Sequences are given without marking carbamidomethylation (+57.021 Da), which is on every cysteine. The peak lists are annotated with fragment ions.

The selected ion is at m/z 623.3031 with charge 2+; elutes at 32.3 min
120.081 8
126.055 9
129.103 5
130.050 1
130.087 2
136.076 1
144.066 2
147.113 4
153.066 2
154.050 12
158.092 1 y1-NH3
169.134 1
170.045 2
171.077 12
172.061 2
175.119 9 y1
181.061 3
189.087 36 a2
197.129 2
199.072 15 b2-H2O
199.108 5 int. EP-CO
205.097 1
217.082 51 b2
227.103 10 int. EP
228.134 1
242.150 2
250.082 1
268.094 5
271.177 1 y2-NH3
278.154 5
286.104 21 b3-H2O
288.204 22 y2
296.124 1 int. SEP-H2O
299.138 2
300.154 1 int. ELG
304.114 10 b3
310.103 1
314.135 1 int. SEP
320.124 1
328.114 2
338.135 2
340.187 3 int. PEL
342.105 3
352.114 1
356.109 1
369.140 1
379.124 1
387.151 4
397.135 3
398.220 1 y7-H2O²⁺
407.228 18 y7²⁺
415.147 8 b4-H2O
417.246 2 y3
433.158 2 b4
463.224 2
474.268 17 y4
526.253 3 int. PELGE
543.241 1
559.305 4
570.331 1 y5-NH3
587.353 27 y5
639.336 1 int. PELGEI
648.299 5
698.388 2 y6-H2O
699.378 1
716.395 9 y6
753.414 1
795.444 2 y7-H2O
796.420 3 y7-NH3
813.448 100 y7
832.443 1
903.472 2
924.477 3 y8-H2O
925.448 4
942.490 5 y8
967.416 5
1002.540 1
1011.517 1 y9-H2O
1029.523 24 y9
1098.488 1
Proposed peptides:
  SESEPELGEIR (almost certain)
Calculated monoisotopic mass: 1244.5885 Da; Error: +2.6 ppm; Explained intensity: 76%; Source protein: N-acetylaspartylglutamate synthase A (RIMKLA, Q8IXN7); Protein positions: 349-359

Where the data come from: The sample was prepared from Homo sapiens. Precursors were fragmented using HCD.